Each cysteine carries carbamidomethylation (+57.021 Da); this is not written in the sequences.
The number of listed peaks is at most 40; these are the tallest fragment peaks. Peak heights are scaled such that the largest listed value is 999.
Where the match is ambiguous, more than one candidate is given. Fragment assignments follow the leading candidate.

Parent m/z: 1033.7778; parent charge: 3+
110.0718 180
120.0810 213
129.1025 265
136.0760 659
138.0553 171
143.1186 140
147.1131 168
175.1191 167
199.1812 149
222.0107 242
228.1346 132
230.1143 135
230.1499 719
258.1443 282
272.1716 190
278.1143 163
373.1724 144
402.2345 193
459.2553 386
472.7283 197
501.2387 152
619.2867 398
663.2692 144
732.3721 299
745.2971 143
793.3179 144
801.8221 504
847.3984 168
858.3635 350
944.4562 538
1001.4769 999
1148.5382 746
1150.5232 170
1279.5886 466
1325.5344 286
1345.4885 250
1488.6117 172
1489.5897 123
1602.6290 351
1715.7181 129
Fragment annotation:
y_1 +K 147.1131
y_4 +PGT 402.2345
y_5 +G 459.2553
y_6 +C 619.2867
y_7 +I 732.3721
y_8 +D 847.3984
y_9 +P 944.4562
y_9 2+ 472.7283
y_10 +G 1001.4769
y_10 2+ 501.2387
y_11 +F 1148.5382
y_12 +M 1279.5886
y_1-H2O 129.1025
y_2-H2O 230.1499
NI internal 228.1346
QT internal 230.1143
YN internal 278.1143
imm(H) 110.0718
imm(F) 120.0810
imm(Y) 136.0760
Sequences that fit:
- NSLDQTDMHGDSEYNIMFGPDICGPGTK (90%)
Modified residues: only the fixed ones
Elemental formula: C129H195N35O48S3
Precursor mass error: +1.9 ppm
Matched intensity: 63%
Protein: Calreticulin (CALR, P27797)
Position in protein: 115-142
Taxon: Homo sapiens
Residues whose order the peaks leave open: N1-I16, P25-T27

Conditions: Sample origin: Homo sapiens. Experimental condition: material: liver tissue; method: LC-MS/MS, Q Exactive HF. Which fragmentation method? HCD.